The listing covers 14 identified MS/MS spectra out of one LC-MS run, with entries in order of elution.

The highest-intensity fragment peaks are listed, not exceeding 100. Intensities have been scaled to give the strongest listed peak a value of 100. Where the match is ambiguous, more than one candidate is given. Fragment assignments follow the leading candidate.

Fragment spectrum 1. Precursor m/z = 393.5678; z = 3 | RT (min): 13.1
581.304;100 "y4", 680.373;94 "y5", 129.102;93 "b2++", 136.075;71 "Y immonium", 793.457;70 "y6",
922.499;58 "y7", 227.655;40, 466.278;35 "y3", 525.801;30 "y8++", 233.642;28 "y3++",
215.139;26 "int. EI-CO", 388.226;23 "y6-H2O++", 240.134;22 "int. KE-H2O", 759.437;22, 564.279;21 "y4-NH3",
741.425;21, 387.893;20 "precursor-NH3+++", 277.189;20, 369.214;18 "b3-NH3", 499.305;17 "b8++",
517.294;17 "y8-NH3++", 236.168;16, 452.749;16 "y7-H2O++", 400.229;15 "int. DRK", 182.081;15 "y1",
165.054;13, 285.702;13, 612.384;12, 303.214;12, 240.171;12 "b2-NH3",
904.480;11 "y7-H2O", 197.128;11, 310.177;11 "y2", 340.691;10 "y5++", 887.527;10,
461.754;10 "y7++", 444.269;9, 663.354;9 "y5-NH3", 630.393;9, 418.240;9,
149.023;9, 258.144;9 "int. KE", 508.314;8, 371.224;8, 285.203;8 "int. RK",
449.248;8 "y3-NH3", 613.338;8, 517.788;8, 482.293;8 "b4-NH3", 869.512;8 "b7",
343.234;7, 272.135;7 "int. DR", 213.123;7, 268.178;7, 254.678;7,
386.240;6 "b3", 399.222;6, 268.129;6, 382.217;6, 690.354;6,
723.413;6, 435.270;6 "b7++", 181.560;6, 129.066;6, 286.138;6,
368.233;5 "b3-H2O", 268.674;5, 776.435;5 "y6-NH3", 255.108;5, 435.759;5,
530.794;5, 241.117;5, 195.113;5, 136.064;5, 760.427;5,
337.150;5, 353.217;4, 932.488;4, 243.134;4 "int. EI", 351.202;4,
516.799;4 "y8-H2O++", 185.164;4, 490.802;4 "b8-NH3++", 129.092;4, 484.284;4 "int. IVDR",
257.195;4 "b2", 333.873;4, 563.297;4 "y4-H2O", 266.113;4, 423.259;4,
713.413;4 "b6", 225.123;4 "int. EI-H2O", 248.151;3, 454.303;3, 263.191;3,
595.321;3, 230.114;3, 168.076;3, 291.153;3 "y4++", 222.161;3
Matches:
#1 KKEIVDRKY - secure, 99%
Error: -0.3 ppm
Organism: Homo sapiens
Measured neutral mass: 1177.682 Da
Specificity: one end was not made by the enzyme
Residues the ladder does not order: none

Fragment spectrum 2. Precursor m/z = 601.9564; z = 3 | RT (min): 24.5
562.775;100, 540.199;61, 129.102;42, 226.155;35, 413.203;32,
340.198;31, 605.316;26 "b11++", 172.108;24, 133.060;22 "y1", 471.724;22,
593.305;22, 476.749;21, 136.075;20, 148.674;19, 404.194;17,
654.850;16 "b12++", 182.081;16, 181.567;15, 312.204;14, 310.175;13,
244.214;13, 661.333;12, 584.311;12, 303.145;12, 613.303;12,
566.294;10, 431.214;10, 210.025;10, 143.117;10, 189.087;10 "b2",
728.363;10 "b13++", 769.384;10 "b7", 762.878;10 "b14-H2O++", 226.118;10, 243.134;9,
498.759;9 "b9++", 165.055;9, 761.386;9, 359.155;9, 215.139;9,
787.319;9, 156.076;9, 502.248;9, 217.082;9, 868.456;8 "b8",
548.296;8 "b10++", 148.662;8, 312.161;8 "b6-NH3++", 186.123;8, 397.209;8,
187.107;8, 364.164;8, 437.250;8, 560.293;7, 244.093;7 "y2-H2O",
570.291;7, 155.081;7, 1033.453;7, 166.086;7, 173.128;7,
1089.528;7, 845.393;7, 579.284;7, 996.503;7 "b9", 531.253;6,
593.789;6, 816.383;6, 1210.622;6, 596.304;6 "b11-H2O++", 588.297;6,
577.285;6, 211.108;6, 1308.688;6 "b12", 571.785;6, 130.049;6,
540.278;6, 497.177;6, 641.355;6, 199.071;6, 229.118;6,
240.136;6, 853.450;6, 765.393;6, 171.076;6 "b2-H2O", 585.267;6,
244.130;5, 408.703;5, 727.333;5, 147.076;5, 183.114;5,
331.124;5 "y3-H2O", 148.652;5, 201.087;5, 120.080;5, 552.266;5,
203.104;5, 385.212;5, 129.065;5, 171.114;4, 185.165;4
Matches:
#1 TSKHSVEVQVNVM[Oxidation]SEN - secure, 99%
Error: +0.3 ppm
Organism: Homo sapiens
Measured neutral mass: 1802.847 Da
Specificity: one end was not made by the enzyme
Residues the ladder does not order: T1-S2, K3-E7, S14-E15

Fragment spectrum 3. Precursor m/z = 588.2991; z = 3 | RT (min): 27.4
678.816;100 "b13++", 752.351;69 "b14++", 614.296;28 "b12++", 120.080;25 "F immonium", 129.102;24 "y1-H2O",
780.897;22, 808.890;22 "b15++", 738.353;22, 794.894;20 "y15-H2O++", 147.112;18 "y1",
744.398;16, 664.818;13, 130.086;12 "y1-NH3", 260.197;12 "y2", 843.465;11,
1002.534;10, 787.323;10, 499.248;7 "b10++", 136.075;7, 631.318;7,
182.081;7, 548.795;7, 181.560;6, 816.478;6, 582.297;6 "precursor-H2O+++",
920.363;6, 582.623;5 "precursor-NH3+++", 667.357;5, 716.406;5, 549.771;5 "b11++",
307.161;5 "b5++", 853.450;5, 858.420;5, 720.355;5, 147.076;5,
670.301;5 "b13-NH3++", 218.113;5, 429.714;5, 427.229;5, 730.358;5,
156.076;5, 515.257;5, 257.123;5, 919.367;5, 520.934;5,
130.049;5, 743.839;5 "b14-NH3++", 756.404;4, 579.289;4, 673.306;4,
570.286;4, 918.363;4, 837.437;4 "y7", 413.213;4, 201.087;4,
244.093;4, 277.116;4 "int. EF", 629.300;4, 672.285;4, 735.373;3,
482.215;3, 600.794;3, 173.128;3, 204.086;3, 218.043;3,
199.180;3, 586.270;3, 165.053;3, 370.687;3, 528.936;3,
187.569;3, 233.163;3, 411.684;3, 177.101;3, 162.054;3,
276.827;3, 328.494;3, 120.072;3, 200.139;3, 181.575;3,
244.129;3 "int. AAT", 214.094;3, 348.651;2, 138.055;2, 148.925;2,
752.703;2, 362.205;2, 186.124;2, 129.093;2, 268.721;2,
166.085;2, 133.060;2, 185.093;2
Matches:
#1 RGQRDNAGAATEEFIK - secure, 99%
Error: -0.2 ppm
Organism: Homo sapiens
Measured neutral mass: 1761.875 Da
Specificity: one end was not made by the enzyme
Residues the ladder does not order: R1-D5, N6-A9

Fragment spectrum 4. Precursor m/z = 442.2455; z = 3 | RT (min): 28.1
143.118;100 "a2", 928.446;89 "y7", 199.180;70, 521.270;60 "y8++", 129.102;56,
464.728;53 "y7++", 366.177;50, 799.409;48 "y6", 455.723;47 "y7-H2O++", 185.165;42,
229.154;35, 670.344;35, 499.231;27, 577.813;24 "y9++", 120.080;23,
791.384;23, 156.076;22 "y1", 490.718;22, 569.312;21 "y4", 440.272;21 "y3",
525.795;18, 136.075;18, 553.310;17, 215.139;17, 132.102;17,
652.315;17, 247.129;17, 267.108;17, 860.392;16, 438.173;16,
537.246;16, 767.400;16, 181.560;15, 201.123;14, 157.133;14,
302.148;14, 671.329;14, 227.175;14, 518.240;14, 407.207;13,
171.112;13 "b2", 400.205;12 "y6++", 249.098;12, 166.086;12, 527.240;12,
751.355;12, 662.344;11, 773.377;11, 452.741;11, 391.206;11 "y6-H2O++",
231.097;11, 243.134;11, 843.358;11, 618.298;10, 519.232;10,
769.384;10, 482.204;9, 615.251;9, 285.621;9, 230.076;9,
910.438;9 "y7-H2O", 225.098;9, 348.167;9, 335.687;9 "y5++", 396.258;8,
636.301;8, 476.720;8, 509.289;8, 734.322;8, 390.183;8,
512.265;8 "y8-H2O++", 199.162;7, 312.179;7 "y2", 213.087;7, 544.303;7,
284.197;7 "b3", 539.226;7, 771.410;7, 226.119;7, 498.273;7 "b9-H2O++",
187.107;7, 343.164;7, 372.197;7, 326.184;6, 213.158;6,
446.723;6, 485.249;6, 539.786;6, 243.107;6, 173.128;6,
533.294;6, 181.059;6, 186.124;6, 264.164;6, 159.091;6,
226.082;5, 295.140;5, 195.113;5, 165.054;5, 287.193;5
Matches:
#1 GLLIEETEKRH - secure, 99%
Error: +0.0 ppm
Organism: Homo sapiens
Measured neutral mass: 1323.715 Da
Specificity: one end was not made by the enzyme
Residues the ladder does not order: G1-L2

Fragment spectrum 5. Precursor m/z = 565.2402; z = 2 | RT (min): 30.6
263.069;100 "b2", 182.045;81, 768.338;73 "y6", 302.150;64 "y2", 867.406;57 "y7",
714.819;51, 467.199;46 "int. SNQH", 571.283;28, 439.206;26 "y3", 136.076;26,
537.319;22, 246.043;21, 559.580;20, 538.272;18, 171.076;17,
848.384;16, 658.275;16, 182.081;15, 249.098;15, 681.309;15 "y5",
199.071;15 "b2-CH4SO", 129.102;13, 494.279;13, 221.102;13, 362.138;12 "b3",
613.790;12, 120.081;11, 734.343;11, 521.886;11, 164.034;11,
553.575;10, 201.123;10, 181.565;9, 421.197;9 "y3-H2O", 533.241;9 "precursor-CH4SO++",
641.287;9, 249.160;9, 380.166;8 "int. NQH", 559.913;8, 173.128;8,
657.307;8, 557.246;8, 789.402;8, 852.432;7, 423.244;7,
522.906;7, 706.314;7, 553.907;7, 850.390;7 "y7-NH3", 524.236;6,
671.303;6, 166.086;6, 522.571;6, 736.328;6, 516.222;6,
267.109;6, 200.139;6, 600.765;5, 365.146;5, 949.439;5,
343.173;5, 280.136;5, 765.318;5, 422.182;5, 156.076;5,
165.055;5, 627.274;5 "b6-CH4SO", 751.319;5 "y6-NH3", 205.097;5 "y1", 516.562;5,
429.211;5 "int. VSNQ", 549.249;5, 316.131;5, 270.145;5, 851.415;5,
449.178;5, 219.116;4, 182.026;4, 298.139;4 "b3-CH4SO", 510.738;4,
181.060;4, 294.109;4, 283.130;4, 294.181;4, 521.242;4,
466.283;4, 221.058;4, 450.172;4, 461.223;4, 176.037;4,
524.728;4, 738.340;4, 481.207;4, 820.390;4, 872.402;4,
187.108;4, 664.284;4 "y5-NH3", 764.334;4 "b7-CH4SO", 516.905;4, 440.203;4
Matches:
#1 DM[Oxidation]VSNQHPW - secure, 99%
Error: +0.0 ppm
Organism: Homo sapiens
Measured neutral mass: 1128.466 Da
Specificity: one end was not made by the enzyme
Residues the ladder does not order: D1-M2, N5-Q6

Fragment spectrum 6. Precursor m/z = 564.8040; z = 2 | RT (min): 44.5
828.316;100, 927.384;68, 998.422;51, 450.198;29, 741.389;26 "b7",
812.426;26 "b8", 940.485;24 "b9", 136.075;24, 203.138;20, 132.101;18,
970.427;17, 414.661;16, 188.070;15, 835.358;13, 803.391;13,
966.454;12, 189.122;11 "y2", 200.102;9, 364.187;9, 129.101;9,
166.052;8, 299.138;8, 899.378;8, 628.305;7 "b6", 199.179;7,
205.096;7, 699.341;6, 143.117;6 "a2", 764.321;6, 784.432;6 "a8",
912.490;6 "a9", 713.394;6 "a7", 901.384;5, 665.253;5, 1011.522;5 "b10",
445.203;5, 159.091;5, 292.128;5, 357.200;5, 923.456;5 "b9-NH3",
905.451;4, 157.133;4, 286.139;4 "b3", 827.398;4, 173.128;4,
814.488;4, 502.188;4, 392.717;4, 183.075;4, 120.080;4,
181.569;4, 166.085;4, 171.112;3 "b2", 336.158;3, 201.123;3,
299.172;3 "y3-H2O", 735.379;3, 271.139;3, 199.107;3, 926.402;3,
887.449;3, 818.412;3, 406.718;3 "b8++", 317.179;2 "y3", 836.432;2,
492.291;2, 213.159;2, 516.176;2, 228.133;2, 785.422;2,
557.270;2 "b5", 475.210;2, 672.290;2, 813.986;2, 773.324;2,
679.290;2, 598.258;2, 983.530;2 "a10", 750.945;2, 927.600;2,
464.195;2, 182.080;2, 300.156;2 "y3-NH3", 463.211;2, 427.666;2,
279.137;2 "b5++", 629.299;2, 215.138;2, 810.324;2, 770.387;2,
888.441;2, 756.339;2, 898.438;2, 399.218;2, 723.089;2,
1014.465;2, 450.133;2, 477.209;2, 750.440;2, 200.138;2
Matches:
#1 GIDRDAIAQAV - secure, 99%
Error: -0.0 ppm
Organism: Homo sapiens
Measured neutral mass: 1127.593 Da
Specificity: one end was not made by the enzyme
Residues the ladder does not order: G1-I2, R4-D5

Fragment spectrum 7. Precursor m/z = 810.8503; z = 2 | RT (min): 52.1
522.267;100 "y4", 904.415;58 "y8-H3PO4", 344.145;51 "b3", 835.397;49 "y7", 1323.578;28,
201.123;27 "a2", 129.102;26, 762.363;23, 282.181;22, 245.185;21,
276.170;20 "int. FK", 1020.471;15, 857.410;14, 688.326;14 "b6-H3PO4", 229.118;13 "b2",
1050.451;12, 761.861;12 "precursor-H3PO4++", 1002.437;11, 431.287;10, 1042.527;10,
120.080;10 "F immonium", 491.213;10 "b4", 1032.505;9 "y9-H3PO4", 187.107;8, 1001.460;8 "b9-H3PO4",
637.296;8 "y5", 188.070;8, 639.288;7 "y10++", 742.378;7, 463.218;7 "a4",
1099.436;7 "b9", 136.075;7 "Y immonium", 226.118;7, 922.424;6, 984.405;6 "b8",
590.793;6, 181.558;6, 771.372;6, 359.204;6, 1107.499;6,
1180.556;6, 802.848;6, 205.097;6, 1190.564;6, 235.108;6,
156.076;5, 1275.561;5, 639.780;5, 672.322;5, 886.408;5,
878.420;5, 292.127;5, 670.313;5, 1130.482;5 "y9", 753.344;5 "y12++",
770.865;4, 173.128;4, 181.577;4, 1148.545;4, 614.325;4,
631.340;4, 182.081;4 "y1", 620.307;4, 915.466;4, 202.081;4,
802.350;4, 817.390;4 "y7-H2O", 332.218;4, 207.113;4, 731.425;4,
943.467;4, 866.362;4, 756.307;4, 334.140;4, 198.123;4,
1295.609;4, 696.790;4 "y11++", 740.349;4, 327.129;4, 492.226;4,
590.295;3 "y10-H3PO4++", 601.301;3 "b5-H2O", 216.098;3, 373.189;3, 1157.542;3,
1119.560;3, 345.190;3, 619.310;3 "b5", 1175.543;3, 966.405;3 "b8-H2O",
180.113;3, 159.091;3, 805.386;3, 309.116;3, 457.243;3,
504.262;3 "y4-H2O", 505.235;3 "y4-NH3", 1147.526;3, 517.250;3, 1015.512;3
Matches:
#1 DLDFKS[Phospho]PTDPSRY - secure, 99%
Error: -0.5 ppm
Organism: Homo sapiens
Measured neutral mass: 1619.686 Da
Residues the ladder does not order: P7-T8, P10-R12

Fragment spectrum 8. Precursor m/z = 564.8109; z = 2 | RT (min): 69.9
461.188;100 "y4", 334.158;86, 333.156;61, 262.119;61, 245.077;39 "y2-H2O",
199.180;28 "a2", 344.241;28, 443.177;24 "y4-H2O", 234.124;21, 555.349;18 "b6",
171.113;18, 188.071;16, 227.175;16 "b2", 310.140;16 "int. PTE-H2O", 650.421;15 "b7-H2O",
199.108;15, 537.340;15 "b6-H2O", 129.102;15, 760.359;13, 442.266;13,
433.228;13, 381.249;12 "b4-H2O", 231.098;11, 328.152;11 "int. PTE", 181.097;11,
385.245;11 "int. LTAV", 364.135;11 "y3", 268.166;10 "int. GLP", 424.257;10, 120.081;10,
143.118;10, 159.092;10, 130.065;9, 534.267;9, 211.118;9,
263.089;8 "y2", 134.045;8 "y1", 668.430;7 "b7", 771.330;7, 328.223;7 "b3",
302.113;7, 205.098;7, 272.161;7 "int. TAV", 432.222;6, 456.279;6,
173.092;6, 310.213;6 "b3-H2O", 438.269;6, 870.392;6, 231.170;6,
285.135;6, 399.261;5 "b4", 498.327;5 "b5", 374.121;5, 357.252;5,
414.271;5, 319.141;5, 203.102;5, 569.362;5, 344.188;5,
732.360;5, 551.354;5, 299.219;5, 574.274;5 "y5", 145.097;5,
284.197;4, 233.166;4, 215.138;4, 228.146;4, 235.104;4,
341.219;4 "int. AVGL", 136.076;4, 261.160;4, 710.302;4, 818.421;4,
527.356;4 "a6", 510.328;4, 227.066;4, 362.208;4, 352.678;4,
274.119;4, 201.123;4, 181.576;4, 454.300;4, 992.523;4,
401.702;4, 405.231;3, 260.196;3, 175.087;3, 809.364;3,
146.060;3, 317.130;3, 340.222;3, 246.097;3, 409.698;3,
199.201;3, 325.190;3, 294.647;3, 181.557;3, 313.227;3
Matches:
#1 ILTAVGLPTED - secure, 99%
Error: -0.1 ppm
Organism: Homo sapiens
Measured neutral mass: 1127.607 Da
Specificity: one end was not made by the enzyme
Residues the ladder does not order: none

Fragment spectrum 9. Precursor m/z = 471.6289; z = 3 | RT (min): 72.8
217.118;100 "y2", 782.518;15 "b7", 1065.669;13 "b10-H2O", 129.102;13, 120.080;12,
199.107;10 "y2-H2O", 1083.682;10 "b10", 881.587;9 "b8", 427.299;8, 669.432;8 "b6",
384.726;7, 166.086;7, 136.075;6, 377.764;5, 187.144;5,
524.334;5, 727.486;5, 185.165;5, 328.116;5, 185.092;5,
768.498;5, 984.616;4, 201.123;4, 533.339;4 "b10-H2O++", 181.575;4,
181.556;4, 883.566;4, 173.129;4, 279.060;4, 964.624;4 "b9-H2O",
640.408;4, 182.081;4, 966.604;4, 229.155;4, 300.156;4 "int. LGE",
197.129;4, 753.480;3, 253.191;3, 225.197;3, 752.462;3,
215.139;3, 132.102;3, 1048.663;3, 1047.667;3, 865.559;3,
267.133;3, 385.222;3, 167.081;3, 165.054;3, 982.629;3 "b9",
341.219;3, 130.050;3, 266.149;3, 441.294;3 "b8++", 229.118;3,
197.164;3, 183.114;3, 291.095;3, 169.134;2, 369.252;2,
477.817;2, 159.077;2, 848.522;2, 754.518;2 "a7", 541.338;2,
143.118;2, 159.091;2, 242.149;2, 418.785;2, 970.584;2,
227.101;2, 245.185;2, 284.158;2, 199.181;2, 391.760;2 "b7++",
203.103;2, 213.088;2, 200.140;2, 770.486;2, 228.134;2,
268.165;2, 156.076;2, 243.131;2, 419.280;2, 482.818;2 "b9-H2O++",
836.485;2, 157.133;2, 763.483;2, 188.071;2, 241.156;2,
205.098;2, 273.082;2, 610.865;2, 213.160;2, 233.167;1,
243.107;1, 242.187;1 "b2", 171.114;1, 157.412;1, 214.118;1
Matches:
#1 KLKLGEIVTTIPT - secure, 99%
Error: -0.1 ppm
Measured neutral mass: 1411.865 Da
Specificity: one end was not made by the enzyme
Residues the ladder does not order: K1-L2, K3-E6, P12-T13

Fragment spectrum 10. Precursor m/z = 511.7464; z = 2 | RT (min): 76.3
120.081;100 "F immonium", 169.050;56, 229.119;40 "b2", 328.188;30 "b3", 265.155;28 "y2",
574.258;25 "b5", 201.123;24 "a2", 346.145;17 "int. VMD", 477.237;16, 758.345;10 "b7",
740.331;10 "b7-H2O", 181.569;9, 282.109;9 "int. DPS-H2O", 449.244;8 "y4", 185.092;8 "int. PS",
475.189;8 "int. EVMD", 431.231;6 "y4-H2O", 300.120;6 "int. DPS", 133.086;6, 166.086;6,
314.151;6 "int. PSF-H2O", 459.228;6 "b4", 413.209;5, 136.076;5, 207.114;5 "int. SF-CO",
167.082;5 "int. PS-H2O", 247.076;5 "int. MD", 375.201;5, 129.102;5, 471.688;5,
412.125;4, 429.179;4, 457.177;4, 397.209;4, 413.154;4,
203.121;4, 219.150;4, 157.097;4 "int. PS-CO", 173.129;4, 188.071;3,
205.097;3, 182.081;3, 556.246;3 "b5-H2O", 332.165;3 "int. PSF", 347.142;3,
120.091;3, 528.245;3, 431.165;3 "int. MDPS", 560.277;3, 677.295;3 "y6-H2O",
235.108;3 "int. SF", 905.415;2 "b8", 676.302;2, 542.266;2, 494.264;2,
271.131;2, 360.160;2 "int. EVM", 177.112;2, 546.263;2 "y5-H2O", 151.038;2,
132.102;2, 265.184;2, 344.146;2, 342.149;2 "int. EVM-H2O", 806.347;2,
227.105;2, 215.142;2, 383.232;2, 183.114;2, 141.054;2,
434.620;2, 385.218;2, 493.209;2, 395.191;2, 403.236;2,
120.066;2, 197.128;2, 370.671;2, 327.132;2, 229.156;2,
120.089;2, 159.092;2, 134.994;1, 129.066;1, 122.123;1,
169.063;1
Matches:
#1 VEVMDPSFV - secure, 99%
Error: -0.8 ppm
Organism: Homo sapiens
Measured neutral mass: 1021.478 Da
Specificity: one end was not made by the enzyme
Residues the ladder does not order: V1-E2, P6-S7

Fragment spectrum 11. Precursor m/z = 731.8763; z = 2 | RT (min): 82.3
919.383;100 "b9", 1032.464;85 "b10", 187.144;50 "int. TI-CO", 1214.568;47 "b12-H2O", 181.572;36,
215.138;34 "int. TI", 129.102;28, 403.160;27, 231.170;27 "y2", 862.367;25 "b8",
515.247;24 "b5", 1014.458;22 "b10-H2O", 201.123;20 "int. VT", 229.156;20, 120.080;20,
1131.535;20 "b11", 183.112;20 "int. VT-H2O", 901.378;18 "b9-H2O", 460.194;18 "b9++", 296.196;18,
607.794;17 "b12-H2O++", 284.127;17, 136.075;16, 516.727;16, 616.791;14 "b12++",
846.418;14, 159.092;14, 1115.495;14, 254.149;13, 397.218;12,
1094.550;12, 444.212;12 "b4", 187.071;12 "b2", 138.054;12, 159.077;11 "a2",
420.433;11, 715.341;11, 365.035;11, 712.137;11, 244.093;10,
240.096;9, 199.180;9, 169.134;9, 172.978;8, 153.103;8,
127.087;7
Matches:
#1 DAKEASMEGIVTIV - secure, 99%
Error: -0.3 ppm
Organism: Homo sapiens
Measured neutral mass: 1461.738 Da
Specificity: one end was not made by the enzyme
Residues the ladder does not order: D1-A2, K3-E4, S6-E8, I13-V14

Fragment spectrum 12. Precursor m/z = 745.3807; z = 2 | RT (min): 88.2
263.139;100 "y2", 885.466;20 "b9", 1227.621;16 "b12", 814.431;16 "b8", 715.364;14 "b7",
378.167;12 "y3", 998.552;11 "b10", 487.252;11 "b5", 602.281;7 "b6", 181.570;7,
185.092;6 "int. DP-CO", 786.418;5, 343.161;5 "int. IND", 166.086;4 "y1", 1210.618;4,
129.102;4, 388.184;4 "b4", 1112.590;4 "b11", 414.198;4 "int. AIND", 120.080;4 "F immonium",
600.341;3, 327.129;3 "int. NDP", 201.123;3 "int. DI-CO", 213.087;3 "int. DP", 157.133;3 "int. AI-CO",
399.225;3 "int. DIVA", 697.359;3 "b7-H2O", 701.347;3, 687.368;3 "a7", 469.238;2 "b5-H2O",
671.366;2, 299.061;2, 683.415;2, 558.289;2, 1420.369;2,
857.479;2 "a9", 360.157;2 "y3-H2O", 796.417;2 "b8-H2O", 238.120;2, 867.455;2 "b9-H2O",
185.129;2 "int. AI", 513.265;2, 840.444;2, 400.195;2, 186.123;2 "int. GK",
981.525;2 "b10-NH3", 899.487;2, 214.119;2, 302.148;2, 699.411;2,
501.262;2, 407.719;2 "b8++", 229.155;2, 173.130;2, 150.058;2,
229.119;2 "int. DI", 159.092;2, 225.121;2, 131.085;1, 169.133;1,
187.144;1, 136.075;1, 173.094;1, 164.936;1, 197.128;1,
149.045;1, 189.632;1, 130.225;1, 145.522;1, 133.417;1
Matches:
#1 N[Deamidated]SGKVDIVAINDPF - secure, 98%
Error: +0.6 ppm
Organism: Homo sapiens
Measured neutral mass: 1488.747 Da
Residues the ladder does not order: N1-K4

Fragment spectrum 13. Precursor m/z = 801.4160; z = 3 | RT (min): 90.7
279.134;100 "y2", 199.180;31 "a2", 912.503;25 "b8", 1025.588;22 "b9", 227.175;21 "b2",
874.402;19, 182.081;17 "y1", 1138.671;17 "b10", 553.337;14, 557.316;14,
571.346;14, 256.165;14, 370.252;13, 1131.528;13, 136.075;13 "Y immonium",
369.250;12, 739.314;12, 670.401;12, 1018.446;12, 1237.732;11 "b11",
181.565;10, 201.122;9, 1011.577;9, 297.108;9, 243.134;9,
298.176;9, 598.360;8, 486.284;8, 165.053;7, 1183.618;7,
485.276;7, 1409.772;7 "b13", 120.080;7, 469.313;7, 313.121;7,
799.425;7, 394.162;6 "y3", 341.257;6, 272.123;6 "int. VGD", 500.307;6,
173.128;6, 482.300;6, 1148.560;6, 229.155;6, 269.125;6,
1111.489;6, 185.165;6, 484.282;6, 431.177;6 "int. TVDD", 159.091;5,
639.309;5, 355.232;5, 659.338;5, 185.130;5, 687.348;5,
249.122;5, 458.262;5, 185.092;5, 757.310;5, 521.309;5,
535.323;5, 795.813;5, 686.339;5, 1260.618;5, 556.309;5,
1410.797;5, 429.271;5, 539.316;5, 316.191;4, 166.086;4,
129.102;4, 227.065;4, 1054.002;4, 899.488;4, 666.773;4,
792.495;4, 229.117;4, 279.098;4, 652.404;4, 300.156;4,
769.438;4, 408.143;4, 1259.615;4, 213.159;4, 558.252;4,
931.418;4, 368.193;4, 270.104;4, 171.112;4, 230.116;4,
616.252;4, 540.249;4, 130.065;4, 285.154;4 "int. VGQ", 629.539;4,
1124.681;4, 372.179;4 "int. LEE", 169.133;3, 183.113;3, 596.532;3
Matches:
#1 IILEEGKEILVGDVGQTVDDPY - probable, 90%
Error: -0.1 ppm
Organism: Homo sapiens
Measured neutral mass: 2401.226 Da
Specificity: one end was not made by the enzyme
Residues the ladder does not order: L3-E8, G12-D13, V14-D19

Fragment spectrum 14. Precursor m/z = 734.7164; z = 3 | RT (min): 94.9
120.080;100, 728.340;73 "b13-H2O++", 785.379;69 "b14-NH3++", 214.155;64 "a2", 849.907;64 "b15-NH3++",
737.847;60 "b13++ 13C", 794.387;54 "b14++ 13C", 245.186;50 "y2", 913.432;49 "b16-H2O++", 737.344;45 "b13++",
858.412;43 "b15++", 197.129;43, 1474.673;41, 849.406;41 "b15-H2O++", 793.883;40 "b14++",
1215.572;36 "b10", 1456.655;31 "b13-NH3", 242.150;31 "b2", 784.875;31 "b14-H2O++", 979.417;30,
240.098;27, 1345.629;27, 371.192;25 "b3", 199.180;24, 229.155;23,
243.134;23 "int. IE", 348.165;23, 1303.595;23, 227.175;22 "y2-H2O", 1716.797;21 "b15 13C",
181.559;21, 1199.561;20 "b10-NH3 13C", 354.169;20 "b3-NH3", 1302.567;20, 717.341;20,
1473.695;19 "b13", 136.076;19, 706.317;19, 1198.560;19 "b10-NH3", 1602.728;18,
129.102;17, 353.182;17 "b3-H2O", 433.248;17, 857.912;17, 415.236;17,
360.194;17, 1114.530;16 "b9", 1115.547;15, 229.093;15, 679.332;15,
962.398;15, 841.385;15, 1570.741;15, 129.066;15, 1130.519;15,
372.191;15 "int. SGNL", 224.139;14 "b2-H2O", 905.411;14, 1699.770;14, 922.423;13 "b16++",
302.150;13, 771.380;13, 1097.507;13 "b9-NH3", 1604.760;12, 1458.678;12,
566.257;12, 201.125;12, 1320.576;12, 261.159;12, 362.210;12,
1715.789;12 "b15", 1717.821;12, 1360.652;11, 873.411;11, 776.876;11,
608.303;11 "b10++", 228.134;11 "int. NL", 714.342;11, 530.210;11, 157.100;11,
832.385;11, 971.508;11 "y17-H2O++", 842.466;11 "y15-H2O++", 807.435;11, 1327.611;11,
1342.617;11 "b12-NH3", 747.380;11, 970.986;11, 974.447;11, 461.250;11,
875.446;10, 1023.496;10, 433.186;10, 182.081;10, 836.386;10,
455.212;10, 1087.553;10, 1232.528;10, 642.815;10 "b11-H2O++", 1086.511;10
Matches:
#1 QIEETIDRETSGNLEQLLL as its M+1 isotope - secure, 99%
Organism: Homo sapiens
Measured neutral mass: 2201.127 Da (M+1 peak)
Residues the ladder does not order: Q1-I2, E4-E9, S11-N13

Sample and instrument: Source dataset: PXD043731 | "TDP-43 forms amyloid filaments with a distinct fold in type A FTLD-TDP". Sample organism: Homo sapiens. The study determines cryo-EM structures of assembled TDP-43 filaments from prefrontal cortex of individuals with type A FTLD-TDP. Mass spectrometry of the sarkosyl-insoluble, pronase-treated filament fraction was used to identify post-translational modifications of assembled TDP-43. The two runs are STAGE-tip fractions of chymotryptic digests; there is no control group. Enzymatic digestion was performed using chymotrypsin. Acquired on Orbitrap Eclipse with HCD.